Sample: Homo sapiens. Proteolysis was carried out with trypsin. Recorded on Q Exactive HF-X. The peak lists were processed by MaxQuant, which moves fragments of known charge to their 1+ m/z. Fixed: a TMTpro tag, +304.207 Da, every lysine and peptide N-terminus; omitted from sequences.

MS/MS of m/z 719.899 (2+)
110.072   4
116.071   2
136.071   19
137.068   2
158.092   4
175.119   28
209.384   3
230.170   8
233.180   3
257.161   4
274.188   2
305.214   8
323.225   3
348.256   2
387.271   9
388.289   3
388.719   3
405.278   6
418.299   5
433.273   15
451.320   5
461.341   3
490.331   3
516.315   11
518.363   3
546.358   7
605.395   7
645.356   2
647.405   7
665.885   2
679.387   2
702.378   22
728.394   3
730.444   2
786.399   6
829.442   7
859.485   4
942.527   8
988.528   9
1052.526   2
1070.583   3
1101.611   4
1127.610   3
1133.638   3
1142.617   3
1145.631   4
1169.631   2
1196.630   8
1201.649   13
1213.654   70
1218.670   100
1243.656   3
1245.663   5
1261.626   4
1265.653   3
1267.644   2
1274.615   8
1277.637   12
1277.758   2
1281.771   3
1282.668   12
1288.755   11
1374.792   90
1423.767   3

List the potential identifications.
QITM(+15.99)EELVR, very strong, 99%

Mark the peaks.
158.092: y1-17 | 175.119: y1 | 257.161: y2-17 | 274.188: y2 | 305.214: intact tag | 387.271: y3 | 405.278: a1 | 433.273: b1 | 516.315: y4 | 518.363: a2 | 546.358: b2 | 645.356: y5 | 647.405: b3 | 728.394: y6-64 | 730.444: b4-64 | 829.442: y7-64 | 859.485: b5-64 | 942.527: y8-64 | 988.528: b6-64 | 1052.526: b6 | 1101.611: b7-64

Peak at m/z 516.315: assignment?
m/z 516.315 represents y4, namely the last 4 residues (ELVR), charge 1+.